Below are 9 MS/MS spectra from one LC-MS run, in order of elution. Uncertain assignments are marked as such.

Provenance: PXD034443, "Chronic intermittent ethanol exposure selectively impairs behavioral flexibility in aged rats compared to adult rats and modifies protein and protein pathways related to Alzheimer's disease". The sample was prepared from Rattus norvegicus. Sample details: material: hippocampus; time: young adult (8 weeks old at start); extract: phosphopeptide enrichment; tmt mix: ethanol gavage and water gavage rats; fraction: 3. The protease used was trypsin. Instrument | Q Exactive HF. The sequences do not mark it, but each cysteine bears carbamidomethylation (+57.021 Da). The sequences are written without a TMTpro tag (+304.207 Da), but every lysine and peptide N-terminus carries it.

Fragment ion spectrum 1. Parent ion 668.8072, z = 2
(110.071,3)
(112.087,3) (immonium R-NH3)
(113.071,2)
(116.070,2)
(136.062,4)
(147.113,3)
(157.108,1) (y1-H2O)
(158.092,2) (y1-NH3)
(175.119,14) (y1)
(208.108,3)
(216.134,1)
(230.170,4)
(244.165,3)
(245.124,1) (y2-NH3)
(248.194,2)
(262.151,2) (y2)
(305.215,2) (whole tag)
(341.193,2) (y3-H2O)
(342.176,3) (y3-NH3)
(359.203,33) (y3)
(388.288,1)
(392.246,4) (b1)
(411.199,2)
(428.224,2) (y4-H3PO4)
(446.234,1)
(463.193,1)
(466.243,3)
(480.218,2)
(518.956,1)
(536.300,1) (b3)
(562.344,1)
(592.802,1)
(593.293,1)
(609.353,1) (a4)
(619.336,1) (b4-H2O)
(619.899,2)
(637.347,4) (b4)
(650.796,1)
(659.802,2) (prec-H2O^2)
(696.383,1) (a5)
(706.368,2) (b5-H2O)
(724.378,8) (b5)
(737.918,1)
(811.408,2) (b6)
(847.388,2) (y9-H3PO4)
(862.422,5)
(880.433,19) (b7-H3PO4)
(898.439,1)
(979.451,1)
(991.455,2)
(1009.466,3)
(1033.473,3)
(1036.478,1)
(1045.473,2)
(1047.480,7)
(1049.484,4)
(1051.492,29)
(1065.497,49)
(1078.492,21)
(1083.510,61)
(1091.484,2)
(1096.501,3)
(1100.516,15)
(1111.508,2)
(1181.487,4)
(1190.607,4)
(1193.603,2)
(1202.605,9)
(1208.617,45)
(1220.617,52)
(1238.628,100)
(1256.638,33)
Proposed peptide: SGSTSSS[+79.9663]PSR 0.90; SGSTSS[+79.9663]SPSR 0.05
Modifications: phosphorylation on S7; Backbone bonds with an ion: 8 of 9

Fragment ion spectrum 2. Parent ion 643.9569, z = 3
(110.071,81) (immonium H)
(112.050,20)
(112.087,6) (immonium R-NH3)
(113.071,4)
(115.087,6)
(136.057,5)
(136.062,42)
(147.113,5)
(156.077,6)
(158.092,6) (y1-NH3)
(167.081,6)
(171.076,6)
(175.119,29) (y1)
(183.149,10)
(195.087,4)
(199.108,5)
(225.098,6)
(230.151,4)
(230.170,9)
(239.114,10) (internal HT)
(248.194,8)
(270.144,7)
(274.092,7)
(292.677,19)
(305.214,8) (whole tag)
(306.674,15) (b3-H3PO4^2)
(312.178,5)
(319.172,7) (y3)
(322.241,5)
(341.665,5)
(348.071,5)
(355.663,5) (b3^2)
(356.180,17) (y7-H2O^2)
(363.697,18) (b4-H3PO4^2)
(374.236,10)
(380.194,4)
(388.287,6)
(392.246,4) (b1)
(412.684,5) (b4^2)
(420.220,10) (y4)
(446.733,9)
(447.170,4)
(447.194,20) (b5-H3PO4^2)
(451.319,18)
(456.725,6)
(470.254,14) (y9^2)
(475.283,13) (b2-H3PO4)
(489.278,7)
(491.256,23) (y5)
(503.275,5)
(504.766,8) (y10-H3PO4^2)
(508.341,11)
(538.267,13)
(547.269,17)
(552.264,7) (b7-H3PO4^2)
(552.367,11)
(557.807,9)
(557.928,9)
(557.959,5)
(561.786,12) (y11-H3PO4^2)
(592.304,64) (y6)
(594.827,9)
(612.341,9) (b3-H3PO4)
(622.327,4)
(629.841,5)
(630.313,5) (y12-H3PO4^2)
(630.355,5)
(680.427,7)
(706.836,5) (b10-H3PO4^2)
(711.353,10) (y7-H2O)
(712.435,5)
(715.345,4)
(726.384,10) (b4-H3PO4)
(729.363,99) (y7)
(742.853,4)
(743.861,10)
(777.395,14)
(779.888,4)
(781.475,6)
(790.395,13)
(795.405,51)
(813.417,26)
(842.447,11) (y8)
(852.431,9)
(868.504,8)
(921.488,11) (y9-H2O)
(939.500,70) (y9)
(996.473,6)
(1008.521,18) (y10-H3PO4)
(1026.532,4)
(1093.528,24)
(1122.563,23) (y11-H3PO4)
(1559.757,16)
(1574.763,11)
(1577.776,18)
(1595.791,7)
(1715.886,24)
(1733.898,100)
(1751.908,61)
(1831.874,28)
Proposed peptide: ST[+79.9663]HNS[+79.9663]PIHTATGSR 0.65; S[+79.9663]THNS[+79.9663]PIHTATGSR 0.35

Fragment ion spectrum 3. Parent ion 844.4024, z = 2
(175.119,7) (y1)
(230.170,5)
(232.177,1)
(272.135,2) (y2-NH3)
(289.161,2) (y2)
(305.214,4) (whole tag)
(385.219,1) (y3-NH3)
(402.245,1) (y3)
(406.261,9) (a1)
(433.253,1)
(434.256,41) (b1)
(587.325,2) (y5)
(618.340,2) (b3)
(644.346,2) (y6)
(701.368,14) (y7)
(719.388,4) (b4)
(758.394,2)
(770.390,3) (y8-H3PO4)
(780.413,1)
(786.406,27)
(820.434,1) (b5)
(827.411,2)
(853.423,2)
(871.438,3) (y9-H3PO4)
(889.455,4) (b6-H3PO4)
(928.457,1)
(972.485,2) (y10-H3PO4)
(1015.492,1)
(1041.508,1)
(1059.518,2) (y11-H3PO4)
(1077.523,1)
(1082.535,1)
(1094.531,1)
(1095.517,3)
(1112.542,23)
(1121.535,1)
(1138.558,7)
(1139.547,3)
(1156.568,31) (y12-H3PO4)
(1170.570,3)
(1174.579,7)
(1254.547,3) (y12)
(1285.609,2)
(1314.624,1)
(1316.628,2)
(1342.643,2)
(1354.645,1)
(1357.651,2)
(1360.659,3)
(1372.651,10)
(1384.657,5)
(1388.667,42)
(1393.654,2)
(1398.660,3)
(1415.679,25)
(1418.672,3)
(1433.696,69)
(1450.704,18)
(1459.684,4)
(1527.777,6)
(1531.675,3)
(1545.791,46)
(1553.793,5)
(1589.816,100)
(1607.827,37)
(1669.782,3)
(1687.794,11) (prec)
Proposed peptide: EPSTTS[+79.9663]GGGQLNR 0.98
Modifications: phosphorylation on S6; Backbone bonds with an ion: 10 of 12

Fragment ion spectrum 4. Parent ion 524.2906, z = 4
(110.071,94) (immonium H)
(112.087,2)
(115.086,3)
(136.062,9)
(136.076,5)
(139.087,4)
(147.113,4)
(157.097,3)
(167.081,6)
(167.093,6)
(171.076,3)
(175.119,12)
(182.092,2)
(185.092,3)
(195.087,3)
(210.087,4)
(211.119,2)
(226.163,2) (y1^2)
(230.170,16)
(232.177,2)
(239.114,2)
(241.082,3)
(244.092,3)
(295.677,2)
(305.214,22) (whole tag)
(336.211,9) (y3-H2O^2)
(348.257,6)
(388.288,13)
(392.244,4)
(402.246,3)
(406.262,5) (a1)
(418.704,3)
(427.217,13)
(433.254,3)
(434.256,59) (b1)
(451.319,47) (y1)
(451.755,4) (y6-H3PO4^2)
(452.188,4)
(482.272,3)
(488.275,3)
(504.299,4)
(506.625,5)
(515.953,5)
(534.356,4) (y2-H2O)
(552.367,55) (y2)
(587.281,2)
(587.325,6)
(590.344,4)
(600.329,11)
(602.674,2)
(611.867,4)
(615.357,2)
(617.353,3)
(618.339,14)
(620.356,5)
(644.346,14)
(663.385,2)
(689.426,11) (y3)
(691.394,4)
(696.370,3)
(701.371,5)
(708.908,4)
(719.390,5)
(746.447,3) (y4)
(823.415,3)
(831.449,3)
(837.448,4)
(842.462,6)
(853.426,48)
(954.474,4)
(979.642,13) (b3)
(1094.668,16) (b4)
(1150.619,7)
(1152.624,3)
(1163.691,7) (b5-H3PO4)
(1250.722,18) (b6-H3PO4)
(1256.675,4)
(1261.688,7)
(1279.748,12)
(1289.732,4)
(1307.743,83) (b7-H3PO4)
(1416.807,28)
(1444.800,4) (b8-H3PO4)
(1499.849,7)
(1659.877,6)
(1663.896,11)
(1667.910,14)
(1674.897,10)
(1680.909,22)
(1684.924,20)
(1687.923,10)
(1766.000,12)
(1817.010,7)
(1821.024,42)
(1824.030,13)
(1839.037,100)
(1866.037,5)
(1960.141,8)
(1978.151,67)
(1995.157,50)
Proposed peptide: EIKDS[+79.9663]SGHTK 0.70; EIKDSS[+79.9663]GHTK 0.25

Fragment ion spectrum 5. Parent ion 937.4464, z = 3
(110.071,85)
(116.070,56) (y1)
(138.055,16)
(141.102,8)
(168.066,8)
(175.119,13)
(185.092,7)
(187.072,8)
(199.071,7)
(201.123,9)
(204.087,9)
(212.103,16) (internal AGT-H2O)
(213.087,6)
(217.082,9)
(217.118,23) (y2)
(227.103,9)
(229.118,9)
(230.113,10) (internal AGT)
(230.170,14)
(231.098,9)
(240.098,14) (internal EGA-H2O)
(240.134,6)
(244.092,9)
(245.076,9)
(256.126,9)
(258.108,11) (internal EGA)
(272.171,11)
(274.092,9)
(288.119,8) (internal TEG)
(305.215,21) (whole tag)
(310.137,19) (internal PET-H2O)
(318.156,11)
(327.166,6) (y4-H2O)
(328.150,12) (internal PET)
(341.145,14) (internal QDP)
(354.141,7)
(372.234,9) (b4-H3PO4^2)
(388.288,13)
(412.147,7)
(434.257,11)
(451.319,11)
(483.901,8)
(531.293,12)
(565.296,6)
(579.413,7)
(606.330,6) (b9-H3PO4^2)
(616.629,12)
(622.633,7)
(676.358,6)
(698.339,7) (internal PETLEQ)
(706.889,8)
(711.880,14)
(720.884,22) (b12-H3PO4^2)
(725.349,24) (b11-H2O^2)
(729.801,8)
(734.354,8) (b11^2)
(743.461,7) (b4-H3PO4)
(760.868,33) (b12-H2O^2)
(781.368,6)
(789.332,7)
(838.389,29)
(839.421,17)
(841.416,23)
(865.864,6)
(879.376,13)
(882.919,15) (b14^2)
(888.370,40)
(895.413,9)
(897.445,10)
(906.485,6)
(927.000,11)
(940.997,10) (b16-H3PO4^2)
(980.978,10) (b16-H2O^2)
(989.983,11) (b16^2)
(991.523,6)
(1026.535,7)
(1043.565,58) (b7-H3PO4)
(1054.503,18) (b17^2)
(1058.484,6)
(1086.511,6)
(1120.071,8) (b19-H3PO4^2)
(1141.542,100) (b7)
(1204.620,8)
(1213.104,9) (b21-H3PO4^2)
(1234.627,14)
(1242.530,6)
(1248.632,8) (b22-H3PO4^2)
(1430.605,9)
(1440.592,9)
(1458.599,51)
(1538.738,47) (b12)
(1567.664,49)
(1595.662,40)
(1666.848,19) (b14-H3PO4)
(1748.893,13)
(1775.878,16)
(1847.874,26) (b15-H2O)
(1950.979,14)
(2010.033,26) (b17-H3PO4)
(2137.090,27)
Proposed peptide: RRGS[+79.9663]GQDPAGTAPETLEQTEGATP 0.99
Modifications: phosphorylation on S4; Backbone bonds with an ion: 8 of 23

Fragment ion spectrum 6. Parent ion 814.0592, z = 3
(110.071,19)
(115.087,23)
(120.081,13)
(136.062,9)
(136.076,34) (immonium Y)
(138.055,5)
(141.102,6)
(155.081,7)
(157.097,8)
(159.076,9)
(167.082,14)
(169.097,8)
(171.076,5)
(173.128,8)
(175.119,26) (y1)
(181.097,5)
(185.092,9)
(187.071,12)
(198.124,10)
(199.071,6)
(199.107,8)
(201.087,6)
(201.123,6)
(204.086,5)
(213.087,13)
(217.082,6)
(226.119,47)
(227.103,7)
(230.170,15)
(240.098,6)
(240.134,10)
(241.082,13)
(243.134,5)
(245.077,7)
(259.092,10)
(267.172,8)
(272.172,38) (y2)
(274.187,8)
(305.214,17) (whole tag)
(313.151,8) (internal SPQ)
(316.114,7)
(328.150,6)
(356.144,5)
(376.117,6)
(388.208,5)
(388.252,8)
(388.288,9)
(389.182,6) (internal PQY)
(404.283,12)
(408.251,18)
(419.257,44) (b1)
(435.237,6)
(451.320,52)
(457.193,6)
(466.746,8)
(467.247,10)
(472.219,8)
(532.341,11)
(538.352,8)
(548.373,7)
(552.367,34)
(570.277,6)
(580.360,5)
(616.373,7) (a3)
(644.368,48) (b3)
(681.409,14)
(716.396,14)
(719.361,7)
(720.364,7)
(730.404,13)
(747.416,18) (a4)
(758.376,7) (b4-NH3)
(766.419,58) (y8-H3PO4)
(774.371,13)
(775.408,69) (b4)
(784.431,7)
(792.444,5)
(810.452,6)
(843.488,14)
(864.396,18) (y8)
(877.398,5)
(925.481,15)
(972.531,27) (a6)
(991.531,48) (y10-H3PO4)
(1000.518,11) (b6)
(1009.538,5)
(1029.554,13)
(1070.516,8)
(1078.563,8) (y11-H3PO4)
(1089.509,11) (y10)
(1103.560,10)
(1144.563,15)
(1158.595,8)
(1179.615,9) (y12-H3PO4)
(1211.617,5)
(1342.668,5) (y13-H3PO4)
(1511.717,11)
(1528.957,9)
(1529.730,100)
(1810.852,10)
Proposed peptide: NPQMPQYTSPQPGSALS[+79.9663]PR 0.90; NPQMPQYTSPQPGS[+79.9663]ALSPR 0.10
Modifications: phosphorylation on S17; Backbone bonds with an ion: 8 of 18

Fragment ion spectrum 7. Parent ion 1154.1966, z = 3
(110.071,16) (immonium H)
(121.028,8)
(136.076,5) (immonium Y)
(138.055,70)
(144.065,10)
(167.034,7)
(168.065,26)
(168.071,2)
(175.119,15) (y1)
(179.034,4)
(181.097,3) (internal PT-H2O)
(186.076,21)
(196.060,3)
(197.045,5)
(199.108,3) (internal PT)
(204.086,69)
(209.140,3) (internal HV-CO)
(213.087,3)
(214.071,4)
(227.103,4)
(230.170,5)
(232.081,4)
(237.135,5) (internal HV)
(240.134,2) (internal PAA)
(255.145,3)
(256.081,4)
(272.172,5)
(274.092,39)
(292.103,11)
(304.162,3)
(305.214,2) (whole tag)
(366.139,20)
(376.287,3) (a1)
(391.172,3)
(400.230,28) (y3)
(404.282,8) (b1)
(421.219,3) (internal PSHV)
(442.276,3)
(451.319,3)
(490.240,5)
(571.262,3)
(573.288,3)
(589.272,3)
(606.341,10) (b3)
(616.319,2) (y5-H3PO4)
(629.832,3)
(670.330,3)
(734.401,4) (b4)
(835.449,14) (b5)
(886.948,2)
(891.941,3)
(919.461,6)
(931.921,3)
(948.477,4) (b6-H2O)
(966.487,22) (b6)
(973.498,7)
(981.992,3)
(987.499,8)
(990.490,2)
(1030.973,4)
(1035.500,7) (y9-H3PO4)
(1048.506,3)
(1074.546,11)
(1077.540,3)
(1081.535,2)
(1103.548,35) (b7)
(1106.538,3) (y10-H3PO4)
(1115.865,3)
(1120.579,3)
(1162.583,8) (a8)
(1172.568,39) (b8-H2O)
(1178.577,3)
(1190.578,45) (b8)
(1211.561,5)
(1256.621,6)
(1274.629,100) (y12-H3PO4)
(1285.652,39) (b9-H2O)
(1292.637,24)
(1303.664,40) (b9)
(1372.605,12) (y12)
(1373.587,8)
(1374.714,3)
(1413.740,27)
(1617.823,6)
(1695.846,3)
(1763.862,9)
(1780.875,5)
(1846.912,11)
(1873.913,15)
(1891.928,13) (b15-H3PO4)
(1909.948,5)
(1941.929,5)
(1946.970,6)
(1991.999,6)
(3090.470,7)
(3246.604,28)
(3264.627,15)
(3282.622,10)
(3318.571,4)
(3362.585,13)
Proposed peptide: VSDQTMHSIPTS[+79.9663]PSHVPAAAYQGFS[+79.9663]PQR 0.50; VSDQTMHSIPTSPS[+79.9663]HVPAAAYQGFS[+79.9663]PQR 0.30; VSDQTMHSIPT[+79.9663]SPSHVPAAAYQGFS[+79.9663]PQR 0.15

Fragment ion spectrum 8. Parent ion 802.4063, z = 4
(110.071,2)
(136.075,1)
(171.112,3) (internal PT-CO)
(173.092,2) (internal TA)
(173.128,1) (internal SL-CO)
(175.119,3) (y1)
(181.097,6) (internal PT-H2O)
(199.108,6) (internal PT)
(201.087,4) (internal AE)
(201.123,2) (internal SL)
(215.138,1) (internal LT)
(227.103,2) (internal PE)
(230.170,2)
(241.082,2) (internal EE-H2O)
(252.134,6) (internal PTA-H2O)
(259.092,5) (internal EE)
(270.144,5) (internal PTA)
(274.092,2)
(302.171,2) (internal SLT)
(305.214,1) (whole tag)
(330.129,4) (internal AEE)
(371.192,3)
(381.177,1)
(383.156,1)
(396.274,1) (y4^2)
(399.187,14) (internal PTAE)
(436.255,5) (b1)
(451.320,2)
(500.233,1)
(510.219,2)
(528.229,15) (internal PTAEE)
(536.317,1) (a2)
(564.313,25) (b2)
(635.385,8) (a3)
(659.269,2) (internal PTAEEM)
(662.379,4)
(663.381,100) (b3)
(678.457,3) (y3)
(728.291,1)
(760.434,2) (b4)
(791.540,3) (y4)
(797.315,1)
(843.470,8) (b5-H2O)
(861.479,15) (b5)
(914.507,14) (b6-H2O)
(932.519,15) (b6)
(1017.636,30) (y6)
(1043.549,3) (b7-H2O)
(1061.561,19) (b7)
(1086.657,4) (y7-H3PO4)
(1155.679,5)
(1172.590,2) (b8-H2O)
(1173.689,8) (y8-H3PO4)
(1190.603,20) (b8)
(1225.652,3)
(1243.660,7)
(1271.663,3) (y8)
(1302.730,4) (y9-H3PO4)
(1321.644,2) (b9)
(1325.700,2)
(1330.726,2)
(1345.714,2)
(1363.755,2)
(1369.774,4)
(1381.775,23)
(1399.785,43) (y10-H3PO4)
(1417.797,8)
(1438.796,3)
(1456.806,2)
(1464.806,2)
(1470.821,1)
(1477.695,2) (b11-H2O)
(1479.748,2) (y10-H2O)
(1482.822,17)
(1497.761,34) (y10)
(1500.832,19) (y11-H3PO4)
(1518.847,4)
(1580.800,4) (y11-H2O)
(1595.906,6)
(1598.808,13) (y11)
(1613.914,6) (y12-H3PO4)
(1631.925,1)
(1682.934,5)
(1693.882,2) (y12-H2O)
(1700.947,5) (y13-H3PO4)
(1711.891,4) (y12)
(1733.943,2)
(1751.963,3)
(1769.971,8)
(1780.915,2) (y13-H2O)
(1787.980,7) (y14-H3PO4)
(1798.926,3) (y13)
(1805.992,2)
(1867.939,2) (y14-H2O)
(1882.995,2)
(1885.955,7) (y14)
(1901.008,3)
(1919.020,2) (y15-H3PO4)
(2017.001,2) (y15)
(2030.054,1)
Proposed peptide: MQVPTAEEMSSLTPESS[+79.9663]PELAKR 0.90; MQVPTAEEMSSLTPES[+79.9663]SPELAKR 0.05
Modifications: phosphorylation on S17; Backbone bonds with an ion: 18 of 22

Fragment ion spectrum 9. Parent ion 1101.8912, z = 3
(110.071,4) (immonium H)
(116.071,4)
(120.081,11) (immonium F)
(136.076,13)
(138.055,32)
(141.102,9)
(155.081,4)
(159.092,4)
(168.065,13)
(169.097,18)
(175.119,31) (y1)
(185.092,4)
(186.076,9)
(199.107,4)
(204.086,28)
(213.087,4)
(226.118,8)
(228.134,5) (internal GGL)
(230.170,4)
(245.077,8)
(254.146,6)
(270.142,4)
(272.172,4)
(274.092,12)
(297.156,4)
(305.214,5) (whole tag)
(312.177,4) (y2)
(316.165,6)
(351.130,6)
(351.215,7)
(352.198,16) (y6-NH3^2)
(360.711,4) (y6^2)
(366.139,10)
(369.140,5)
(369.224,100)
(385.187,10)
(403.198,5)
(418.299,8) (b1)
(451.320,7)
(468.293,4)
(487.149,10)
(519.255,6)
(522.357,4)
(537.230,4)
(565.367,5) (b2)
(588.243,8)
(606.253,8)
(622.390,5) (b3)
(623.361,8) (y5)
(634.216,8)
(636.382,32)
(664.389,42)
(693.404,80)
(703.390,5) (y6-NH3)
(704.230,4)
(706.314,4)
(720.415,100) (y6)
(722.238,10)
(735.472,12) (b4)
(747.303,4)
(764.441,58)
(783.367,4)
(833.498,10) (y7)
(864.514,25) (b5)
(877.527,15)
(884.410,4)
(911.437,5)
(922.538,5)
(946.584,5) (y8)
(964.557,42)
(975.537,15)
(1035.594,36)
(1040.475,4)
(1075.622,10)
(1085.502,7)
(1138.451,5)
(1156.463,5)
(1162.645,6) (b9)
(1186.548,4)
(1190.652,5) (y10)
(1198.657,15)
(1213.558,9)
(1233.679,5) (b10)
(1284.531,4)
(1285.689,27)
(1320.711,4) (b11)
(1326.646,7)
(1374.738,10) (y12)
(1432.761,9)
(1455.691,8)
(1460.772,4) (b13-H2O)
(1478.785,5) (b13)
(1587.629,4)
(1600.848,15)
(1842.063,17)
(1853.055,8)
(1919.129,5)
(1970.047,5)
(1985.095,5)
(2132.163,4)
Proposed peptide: LFGLEGPGSASSAGGGLS[+79.9663]PSDELLPPLTHR 0.90
Modifications: phosphorylation on S18; Backbone bonds with an ion: 17 of 29